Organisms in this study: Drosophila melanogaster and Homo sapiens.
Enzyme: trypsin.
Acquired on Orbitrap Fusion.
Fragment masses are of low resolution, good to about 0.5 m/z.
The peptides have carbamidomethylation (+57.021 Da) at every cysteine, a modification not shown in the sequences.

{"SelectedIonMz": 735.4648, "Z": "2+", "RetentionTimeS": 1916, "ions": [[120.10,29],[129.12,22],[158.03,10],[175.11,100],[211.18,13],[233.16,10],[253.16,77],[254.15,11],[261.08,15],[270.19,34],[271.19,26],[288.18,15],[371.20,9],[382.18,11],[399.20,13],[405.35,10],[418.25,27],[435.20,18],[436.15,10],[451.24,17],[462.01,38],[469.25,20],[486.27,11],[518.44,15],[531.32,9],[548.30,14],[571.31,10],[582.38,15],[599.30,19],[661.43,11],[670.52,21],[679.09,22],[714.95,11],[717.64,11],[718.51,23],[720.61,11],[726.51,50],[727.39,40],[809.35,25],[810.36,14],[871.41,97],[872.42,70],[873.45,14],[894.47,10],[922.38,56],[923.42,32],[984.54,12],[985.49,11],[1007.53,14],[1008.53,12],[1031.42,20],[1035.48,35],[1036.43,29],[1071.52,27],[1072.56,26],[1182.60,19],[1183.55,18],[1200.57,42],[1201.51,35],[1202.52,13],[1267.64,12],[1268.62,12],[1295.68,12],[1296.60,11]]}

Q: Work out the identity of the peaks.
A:
- 158.03: y1-NH3+
- 175.11: y1+
- 270.19: b2+
- 288.18: y2+
- 371.20: a3+
- 399.20: b3+
- 435.20: y3+
- 548.30: y4+
- 571.31: a5+
- 599.30: b5+
- 661.43: y5+
- 726.51: p-H2O++
- 809.35: b7+
- 810.36: b7+ isotope
- 871.41: y7+
- 872.42: y7+ isotope
- 894.47: a8+
- 922.38: b8+
- 923.42: b8+ isotope
- 984.54: y8+
- 1007.53: a9+
- 1035.48: b9+
- 1036.43: b9+ isotope
- 1071.52: y9+
- 1182.60: b10+
- 1200.57: y10+
- 1201.51: y10+ isotope
- 1267.64: a11+
- 1295.68: b11+
- 1296.60: b11+ isotope

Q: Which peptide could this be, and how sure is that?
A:
1. LRESLPLLIFLR 99%

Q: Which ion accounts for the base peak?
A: The ion observed at m/z 175.11 is y1+. It represents the last residue (R), charge 1+.

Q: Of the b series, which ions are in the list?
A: b2, b3, b5, b7, b8, b9, b10 and b11.